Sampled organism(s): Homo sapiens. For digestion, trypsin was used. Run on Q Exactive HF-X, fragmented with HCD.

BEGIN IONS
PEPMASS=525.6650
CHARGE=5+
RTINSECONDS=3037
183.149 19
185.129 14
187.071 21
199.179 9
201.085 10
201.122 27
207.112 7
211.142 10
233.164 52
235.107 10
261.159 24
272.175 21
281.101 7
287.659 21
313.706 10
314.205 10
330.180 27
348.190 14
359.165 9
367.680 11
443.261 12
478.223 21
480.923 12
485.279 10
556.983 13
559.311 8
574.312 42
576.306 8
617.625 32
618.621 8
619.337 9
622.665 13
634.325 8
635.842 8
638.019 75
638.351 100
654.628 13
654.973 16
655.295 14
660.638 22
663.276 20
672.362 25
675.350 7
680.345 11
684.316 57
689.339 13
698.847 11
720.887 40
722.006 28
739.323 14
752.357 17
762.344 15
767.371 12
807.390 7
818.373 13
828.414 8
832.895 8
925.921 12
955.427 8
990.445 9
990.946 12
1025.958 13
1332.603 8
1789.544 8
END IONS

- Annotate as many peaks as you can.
  y5 (574.312) | y5++ (287.659) | y6 +D (689.339) | y7 +E (818.373) | y8 +H (955.427) | y8++ (478.223) | y11++ +AIK (634.325) | y12++ +E (698.847) | y13++ +H (767.371) | y14++ +M (832.895) | y16++ +GE (925.921) | y16+++ (617.625) | y17++ +E (990.445) | y17+++ (660.638) | y18++ +A (1025.958) | y18+++ (684.316) | y19+++ +I (722.006) | b2 +IF (261.159) | b3 +S (348.190) | b3-H2O (330.180) | b4-H2O (443.261) | a2 (233.164) | SII internal (314.205) | y17++ M+1 (990.946)

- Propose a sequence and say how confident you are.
  IFSIIAEGEMHEAIKHEDPCAKR
Confidence in the match: 0.99

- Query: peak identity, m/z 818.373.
  m/z 818.373 represents y7, namely the last 7 residues (EDPCAKR), charge 1+.

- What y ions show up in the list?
  y5, y6, y7, y8, y11, y12, y13, y14, y16, y17, y18 and y19.

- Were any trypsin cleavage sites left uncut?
  Cleavage was missed after K15 and K22, for a total of 2.

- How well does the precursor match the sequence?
  Referenced to the computed m/z of 525.6650, the error is 0.0 ppm.